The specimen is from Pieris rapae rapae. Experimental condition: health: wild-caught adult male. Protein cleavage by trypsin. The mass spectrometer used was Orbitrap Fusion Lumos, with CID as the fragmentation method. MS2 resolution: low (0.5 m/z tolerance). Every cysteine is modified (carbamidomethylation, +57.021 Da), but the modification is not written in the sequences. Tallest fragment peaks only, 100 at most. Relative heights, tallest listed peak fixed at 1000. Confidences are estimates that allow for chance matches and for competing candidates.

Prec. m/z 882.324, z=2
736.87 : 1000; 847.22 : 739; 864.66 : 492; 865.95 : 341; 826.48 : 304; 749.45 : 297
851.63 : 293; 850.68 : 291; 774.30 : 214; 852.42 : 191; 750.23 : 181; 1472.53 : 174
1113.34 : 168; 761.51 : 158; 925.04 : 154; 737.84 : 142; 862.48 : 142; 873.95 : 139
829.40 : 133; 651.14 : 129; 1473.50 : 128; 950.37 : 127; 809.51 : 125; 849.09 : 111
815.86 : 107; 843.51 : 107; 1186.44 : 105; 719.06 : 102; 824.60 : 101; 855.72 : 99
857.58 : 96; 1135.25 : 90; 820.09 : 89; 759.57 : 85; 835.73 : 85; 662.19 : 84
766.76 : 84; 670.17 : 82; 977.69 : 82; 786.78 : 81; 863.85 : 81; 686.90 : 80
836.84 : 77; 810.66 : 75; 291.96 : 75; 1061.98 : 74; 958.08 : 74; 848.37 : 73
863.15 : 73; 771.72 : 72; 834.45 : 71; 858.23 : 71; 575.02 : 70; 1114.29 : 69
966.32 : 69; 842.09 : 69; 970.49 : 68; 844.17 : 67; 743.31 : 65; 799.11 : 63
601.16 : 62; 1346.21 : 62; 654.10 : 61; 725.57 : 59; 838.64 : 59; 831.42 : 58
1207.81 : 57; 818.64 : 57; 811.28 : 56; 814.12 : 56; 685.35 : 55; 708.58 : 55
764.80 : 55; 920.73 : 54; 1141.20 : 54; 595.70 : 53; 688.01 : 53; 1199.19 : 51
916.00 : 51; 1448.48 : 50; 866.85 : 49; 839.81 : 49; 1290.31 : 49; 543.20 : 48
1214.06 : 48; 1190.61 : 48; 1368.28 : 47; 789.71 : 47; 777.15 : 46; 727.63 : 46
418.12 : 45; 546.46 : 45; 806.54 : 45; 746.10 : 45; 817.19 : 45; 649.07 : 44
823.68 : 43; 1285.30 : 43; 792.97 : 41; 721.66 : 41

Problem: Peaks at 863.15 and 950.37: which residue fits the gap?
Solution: Peak-to-peak difference 87.22; matches serine (S), residue mass 87.03.

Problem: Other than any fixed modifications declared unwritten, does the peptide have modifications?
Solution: No, none to report.

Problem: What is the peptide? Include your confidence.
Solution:
#1 CMPMMYSGCGGNENR, confident

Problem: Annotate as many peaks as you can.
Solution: y3 = 418.12, y8 = 863.15, y9 = 950.37, y10 = 1113.34, y13 = 1472.53, y13^2 = 736.87, b2 = 291.96, b5 = 651.14, b6 = 814.12, y10 isotope = 1114.29, y13 isotope = 1473.50

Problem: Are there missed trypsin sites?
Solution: None were missed.

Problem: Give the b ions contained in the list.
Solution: b2, b5 and b6.